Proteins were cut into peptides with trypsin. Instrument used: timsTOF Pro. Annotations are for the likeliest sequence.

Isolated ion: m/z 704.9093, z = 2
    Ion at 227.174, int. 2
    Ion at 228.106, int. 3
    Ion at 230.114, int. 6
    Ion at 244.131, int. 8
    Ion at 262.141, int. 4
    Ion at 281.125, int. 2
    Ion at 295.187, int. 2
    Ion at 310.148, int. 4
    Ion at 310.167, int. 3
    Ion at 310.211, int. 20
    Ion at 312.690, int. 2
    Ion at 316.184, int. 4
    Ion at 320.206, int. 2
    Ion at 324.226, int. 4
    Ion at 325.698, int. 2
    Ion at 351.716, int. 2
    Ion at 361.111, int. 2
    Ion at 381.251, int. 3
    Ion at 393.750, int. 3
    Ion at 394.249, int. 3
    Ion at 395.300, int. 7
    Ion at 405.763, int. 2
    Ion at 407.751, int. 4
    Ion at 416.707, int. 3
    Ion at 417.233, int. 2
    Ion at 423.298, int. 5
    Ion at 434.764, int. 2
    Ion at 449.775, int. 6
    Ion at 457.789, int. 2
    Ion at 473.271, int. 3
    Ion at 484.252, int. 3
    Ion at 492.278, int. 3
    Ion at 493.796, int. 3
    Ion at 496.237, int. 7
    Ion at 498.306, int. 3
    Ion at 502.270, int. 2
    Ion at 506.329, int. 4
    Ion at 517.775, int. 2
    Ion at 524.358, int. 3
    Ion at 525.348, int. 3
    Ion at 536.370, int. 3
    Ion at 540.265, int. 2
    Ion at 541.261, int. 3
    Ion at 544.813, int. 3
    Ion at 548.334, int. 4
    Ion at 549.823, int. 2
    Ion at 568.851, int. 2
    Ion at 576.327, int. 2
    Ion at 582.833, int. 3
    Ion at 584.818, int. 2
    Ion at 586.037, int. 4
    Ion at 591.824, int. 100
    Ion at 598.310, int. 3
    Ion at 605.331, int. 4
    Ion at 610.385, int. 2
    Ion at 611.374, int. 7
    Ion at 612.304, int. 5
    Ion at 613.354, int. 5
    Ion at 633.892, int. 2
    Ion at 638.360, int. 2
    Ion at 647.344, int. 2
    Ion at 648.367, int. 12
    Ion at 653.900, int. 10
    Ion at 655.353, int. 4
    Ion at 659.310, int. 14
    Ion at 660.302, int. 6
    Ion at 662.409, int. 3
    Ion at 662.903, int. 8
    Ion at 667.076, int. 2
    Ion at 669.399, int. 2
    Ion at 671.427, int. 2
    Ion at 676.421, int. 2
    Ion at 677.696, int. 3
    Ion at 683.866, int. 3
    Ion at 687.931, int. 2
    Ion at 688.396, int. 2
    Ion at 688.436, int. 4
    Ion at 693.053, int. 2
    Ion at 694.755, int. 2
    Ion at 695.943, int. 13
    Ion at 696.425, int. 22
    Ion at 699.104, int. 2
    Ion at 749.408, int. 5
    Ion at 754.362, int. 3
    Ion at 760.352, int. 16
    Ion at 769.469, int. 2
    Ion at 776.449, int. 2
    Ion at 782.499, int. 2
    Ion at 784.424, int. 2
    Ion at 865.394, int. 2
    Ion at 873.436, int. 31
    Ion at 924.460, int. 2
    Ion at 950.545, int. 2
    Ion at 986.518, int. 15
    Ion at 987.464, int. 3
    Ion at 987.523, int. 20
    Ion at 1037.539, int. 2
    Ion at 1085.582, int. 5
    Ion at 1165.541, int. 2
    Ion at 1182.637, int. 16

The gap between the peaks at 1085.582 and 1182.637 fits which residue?
Observed difference: 97.055. Matching residue: proline (P). Residue mass: 97.053.

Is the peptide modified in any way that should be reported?
No, nothing to report.

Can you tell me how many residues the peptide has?
12 amino acid residues.

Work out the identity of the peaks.
591.824 y10^2, 873.436 y7, 310.211 internal-LPV, 760.352 y6, 1182.637 y10, 986.518 y8, 659.310 y5, 648.367 y11^2, 244.131 y2-H2O, 496.237 y4, 395.300 a4, 423.298 b4, 1085.582 y9, 262.141 y2, 324.226 b3, 227.174 b2

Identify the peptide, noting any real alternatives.
ILPVIITYYADK, probability 99%